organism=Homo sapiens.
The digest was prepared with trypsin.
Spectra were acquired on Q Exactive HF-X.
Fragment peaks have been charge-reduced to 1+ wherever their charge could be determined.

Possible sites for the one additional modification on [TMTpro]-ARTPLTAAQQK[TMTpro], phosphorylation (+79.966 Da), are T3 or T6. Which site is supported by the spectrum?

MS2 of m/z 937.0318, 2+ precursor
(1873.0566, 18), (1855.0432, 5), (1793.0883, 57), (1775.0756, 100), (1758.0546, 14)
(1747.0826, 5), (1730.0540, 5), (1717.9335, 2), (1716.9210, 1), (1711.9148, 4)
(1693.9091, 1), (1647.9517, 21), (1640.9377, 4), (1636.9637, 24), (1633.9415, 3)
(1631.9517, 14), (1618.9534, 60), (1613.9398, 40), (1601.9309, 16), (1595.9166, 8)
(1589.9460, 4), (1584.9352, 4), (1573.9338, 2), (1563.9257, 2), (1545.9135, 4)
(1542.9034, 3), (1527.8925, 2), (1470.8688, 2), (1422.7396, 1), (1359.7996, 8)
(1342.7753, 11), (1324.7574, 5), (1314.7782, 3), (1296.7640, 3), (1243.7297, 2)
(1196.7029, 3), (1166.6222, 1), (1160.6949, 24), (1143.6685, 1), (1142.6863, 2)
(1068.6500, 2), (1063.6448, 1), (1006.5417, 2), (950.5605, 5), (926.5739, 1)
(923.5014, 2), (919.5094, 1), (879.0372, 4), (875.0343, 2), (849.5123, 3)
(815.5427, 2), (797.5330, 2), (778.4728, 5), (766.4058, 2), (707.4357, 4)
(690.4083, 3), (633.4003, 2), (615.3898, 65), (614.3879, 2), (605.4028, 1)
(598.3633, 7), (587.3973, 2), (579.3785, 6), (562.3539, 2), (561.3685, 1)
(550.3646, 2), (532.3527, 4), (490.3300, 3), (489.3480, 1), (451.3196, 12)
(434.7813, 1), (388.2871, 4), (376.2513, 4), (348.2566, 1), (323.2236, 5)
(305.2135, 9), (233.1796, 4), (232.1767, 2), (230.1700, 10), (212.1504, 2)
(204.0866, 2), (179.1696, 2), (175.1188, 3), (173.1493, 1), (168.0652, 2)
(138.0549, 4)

The modification is located at T3, i.e. [TMTpro]-ART[Phospho]PLTAAQQK[TMTpro]. The assignment to T3 agrees with b5 at 923.5014, y6 at 950.5605 and y8 at 1160.6949, while the assignment to T6 does not.

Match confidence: 0.99
Peak assignments:
| m/z | ion |
|---|---|
| 305.2135 | whole tag |
| 348.2566 | a1 |
| 376.2513 | b1 |
| 451.3196 | y1 |
| 532.3527 | b2 |
| 561.3685 | y2-H2O |
| 562.3539 | y2-NH3 |
| 579.3785 | y2 |
| 615.3898 | b3-H3PO4 |
| 690.4083 | y3-NH3 |
| 707.4357 | y3 |
| 778.4728 | y4 |
| 849.5123 | y5 |
| 923.5014 | b5 |
| 926.5739 | b6-H3PO4 |
| 950.5605 | y6 |
| 1006.5417 | b6-H2O |
| 1063.6448 | y7 |
| 1068.6500 | b8-H3PO4 |
| 1142.6863 | y8-H2O |
| 1143.6685 | y8-NH3 |
| 1160.6949 | y8 |
| 1166.6222 | b8 |
| 1196.7029 | b9-H3PO4 |
| 1243.7297 | y9-H3PO4 |
| 1324.7574 | b10-H3PO4 |
| 1422.7396 | b10 |
| 1873.0566 | prec |